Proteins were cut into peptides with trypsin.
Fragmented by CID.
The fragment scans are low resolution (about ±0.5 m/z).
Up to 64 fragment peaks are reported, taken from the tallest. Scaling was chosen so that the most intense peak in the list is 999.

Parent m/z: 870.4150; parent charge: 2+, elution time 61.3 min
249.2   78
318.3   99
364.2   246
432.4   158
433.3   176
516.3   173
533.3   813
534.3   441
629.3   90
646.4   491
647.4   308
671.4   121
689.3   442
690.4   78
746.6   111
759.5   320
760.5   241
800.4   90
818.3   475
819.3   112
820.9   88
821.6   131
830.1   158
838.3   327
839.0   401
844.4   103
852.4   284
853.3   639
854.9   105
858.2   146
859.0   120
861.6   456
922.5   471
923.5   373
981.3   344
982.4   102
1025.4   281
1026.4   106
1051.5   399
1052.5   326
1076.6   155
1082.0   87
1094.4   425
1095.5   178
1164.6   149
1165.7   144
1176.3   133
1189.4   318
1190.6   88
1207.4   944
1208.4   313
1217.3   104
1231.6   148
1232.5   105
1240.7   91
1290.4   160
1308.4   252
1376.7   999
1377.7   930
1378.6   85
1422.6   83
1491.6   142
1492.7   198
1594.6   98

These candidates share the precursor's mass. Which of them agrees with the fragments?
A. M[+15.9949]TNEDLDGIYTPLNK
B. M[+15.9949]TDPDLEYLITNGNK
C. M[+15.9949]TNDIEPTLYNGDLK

Chosen: B (M[+15.9949]TDPDLEYLITNGNK). Ion types: b and y; matched: 5 for A, 20 for B and 8 for C.

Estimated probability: 0.99
Marked peaks: 318.3 -> y3; 432.4 -> y4; 533.3 -> y5; 646.4 -> y6; 759.5 -> y7; 922.5 -> y8; 1051.5 -> y9; 1164.6 -> y10; 1376.7 -> y12; 1491.6 -> y13; 746.6 -> y13++; 249.2 -> b2; 364.2 -> b3; 689.3 -> b6; 818.3 -> b7; 981.3 -> b8; 1094.4 -> b9; 1207.4 -> b10; 1308.4 -> b11; 1422.6 -> b12; 516.3 -> y5-NH3; 629.3 -> y6-NH3; 671.4 -> b6-H2O; 800.4 -> b7-H2O; 1290.4 -> b11-H2O; 861.6 -> parent-H2O++; 690.4 -> b6 isotope; 819.3 -> b7 isotope; 982.4 -> b8 isotope; 1052.5 -> y9 isotope; 1095.5 -> b9 isotope; 1208.4 -> b10 isotope; 1377.7 -> y12 isotope